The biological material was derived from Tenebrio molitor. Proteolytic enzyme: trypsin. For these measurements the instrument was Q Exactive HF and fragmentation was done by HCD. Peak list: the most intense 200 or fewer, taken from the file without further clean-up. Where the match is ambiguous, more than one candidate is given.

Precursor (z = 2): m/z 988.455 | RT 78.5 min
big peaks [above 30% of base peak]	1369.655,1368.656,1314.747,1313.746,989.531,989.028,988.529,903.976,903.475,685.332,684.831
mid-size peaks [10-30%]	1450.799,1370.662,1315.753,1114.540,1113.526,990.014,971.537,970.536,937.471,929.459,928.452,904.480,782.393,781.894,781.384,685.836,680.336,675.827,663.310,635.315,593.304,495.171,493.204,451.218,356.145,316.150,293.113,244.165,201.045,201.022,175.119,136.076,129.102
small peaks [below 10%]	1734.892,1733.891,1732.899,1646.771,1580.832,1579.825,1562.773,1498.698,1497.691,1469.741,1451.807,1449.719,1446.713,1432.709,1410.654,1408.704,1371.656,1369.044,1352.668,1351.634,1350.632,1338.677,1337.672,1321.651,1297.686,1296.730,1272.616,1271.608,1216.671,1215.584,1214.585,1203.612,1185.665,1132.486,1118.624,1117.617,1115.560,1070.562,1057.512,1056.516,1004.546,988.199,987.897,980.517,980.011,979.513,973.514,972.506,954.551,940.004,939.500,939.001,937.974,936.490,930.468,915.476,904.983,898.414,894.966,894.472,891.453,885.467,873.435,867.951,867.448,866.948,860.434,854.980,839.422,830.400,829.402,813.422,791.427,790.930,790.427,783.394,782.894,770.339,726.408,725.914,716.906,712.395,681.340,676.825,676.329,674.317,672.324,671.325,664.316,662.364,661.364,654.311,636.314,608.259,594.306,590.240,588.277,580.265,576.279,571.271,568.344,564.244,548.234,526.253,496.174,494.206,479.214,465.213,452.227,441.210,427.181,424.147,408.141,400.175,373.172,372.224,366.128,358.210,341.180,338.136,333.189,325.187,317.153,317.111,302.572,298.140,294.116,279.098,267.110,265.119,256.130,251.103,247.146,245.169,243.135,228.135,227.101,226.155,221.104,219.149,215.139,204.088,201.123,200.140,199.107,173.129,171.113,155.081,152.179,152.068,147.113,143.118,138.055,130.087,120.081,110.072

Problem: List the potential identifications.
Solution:
1) ISDYEPGTGQFTSPYSAR	0.99

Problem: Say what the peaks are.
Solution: 175.119: y1; 333.189: y3; 593.304: y5; 680.336: y6; 781.384: y7; 928.452: y8; 1056.516: y9; 1113.526: y10; 1214.585: y11; 1271.608: y12; 1368.656: y13; 684.831: y13++; 1497.691: y14; 201.123: b2; 316.150: b3; 479.214: b4; 608.259: b5; 576.279: y5-NH3; 663.310: y6-NH3; 1350.632: y13-H2O; 1351.634: y13-NH3; 675.827: y13-H2O++; 298.140: b3-H2O; 590.240: b5-H2O; 173.129: a2; 451.218: a4; 580.265: a5; 256.130: int(PGT); 366.128: int(SDY); 408.141: int(DYE); 441.210: int(PGTGQ); 495.171: int(SDYE); 588.277: int(PGTGQF); 120.081: Imm-F; 136.076: Imm-Y; 317.153: b3 isotope; 496.174: int(SDYE) isotope; 594.306: y5 isotope; 664.316: y6-NH3 isotope; 676.329: y13-H2O++ isotope; 676.825: y13-H2O++ 2nd isotope; 681.340: y6 isotope; 685.332: y13++ isotope; 685.836: y13++ 2nd isotope; 782.393: y7 isotope; 783.394: y7 2nd isotope; 929.459: y8 isotope; 930.468: y8 2nd isotope; 1057.512: y9 isotope; 1215.584: y11 isotope; 1272.616: y12 isotope; 1369.655: y13 isotope; 1370.662: y13 2nd isotope; 1371.656: y13 3rd isotope; 1498.698: y14 isotope

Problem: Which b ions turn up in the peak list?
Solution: b2, b3, b4 and b5.

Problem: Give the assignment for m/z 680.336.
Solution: That peak, m/z 680.336, is y6: the last 6 residues (SPYSAR), charge 1+.

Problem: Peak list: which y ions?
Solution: y1, y3, y5, y6, y7, y8, y9, y10, y11, y12, y13 and y14.

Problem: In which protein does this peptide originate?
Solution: 3-hydroxyisobutyrate dehydrogenase (GEV33_009687, A0A8J6HE63), residues 932 to 949.